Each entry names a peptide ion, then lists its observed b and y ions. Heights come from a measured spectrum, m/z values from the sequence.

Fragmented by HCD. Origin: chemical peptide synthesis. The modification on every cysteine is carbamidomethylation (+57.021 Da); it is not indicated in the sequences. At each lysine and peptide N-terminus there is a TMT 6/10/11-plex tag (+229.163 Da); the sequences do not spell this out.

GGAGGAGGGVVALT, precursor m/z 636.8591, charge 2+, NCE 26
(120.066,43) y1
(233.150,261) y2
(304.187,43) y3
(403.255,43) y4
(600.330,109) b6
(657.352,43) b7
(714.373,43) b8
(771.395,652) b9
(870.463,1000) b10
(969.531,370) b11
(1040.569,478) b12

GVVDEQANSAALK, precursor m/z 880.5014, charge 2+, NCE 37
(287.192,380) b1
(376.276,710) y1
(386.260,640) b2
(485.328,300) b3
(489.360,400) y2
(560.397,390) y3
(600.355,1000) b4
(631.434,180) y4
(718.466,240) y5
(729.398,340) b5
(832.509,200) y6
(857.457,400) b6
(903.546,190) y7
(928.494,240) b7
(1031.605,140) y8
(1042.537,190) b8
(1129.569,150) b9
(1160.647,200) y9
(1200.606,200) b10
(1271.643,240) b11
(1275.674,130) y10
(1374.743,110) y11
(1384.727,90) b12
(1473.811,20) y12

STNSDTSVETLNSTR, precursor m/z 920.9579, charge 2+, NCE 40
(175.119,900) y1
(276.167,230) y2
(317.202,660) b1
(363.199,240) y3
(418.250,280) b2
(477.242,220) y4
(532.293,340) b3
(590.326,200) y5
(619.325,200) b4
(691.373,600) y6
(734.352,1000) b5
(820.416,170) y7
(835.399,310) b6
(919.484,120) y8
(922.432,660) b7
(1006.516,180) y9
(1021.500,230) b8
(1107.564,680) y10
(1150.542,240) b9
(1222.591,100) y11
(1251.590,90) b10
(1309.623,90) y12
(1364.674,20) b11
(1423.666,70) y13
(1478.717,10) b12
(1524.714,70) y14
(1666.797,60) b14

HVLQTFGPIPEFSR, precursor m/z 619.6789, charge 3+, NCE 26
(175.119,20) y1
(233.652,20) b2²⁺
(262.151,10) y2
(290.194,50) b3²⁺
(318.161,230) y5²⁺
(354.224,460) b4²⁺
(367.229,80) b1
(404.748,420) b5²⁺
(409.219,40) y3
(423.229,130) y7²⁺
(451.740,70) y8²⁺
(466.298,190) b2
(478.282,50) b6²⁺
(506.793,320) b7²⁺
(525.274,30) y9²⁺
(538.262,30) y4
(555.319,70) b8²⁺
(575.798,10) y10²⁺
(579.382,330) b3
(611.861,40) b9²⁺
(635.315,1000) y5
(707.440,170) b4
(748.399,40) y6
(808.488,140) b5
(845.452,450) y7
(902.473,590) y8
(955.556,100) b6
(1012.578,160) b7
(1049.542,140) y9
(1150.589,90) y10
(1222.715,20) b9

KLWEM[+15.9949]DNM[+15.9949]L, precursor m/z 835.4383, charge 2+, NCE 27
(279.137,110) y2
(393.180,110) y3
(508.207,10) y4
(508.321,140) b4²⁺
(581.838,90) b5²⁺
(587.428,180) b1
(639.352,1000) b6²⁺
(655.243,70) y5
(696.373,470) b7²⁺
(700.512,110) b2
(769.891,870) b8²⁺
(784.285,50) y6
(886.591,130) b3
(970.365,30) y7
(1015.634,110) b4
(1083.448,40) y8
(1162.669,30) b5
(1277.696,70) b6
(1391.739,40) b7

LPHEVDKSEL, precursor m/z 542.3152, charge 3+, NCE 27
(132.102,15) y1
(289.187,426) b3²⁺
(343.254,88) b1
(348.177,29) y3
(353.708,1000) b4²⁺
(403.242,397) b5²⁺
(440.307,73) b2
(460.269,29) y6²⁺
(460.756,265) b6²⁺
(524.790,59) y7²⁺
(577.366,235) b3
(639.385,73) b7²⁺
(641.846,29) y9²⁺
(682.901,15) b8²⁺
(705.434,118) y4
(706.409,44) b4
(747.422,15) b9²⁺
(820.461,309) y5
(919.530,221) y6
(1048.572,73) y7

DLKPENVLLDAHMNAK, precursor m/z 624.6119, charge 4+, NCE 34
(345.197,61) b1
(376.276,182) y1
(408.273,182) b3²⁺
(415.231,303) y5²⁺
(447.313,242) y2
(450.750,545) y6²⁺
(508.263,30) y7²⁺
(521.321,91) b5²⁺
(561.356,758) y3
(578.342,212) b6²⁺
(602.017,333) b12³⁺
(621.347,30) y9²⁺
(627.877,424) b7²⁺
(645.697,91) b13³⁺
(683.712,91) b14³⁺
(684.419,333) b8²⁺
(692.396,606) y4
(707.391,30) b15³⁺
(740.961,121) b9²⁺
(798.474,1000) b10²⁺
(829.455,61) y5
(833.993,455) b11²⁺

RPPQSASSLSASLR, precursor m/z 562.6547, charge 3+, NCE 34
(175.119,1000) y1
(193.639,30) b1²⁺
(288.203,80) y2
(290.692,340) b3²⁺
(323.698,20) y6²⁺
(354.721,180) b4²⁺
(367.214,60) y7²⁺
(375.235,110) y3
(386.271,160) b1
(398.237,210) b5²⁺
(433.756,180) b6²⁺
(446.272,180) y4
(477.272,180) b7²⁺
(520.788,460) b8²⁺
(533.304,670) y5
(577.330,520) b9²⁺
(580.377,80) b3
(602.320,40) y12²⁺
(620.846,720) b10²⁺
(646.388,240) y6
(650.846,300) y13²⁺
(656.365,550) b11²⁺
(699.881,760) b12²⁺
(733.420,310) y7
(756.423,130) b13²⁺
(820.452,370) y8
(891.489,160) y9
(978.521,200) y10
(1300.686,30) y13

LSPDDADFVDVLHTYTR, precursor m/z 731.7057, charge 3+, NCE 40
(175.119,230) y1
(276.167,50) y2
(339.172,80) y5²⁺
(343.254,310) b1
(430.286,420) b2
(439.230,90) y3
(502.762,20) y8²⁺
(540.278,230) y4
(642.366,220) b4
(677.337,320) y5
(757.393,590) b5
(790.421,220) y6
(828.430,110) b6
(889.489,200) y7
(943.457,1000) b7
(1004.516,310) y8
(1090.525,140) b8
(1103.584,120) y9
(1250.653,40) y10
(1304.621,150) b10

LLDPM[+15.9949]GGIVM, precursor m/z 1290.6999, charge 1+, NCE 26
(343.254,50) b1
(456.338,70) b2
(571.365,1000) b3
(720.342,220) y7
(815.453,60) b5
(835.369,40) y8
(872.475,40) b6
(929.496,60) b7
(948.453,40) y9
(1042.580,230) b8
(1141.649,310) b9